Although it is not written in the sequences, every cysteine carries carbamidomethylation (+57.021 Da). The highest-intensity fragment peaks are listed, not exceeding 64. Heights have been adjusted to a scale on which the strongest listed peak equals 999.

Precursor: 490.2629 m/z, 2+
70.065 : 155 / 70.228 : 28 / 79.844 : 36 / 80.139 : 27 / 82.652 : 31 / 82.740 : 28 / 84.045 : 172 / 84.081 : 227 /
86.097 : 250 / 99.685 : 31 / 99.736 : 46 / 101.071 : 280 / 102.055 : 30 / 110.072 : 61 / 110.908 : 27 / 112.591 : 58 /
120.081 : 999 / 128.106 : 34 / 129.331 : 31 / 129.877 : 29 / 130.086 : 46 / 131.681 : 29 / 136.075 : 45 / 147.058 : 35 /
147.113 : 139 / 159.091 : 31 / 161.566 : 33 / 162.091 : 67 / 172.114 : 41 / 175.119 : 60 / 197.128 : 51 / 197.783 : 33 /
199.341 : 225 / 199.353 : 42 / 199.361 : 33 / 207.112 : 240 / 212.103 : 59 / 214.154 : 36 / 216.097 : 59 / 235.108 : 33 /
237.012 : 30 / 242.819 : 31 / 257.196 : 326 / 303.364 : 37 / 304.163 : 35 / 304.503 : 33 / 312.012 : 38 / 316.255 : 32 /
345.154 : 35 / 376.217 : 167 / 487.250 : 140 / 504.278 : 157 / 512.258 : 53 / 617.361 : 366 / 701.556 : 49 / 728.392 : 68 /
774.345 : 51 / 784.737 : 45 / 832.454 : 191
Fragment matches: 120.081 imm. F | 617.361 y6+ | 101.071 imm. Q | 86.097 imm. L/I | 207.112 a2+ | 84.081 imm. K-NH3 | 832.454 y8+ | 84.045 imm. Q-NH3 | 376.217 y4+ | 504.278 y5+ | 487.250 y5-NH3+ | 147.113 y1+ | 728.392 y7-NH3+ | 216.097 internal SQ | 130.086 y1-NH3+ | 345.154 b3-H2O+ | 235.108 b2+
Candidate sequences:
* FSQIQGTAK, 0.99
Monoisotopic mass: 978.5134 Da | Mass error: -2.2 ppm | Share of listed intensity explained: 62% | Bond coverage: 6 of 8 | Taxon: Schistosoma mansoni | Precursor neutral mass: 978.511 Da

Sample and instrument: The sample originates from Schistosoma mansoni. Recorded for this sample: material: esophageal fragment of adult worm; time: adult, 45 days after mouse infection. Proteins were cut into peptides with trypsin. Instrument | Q Exactive HF.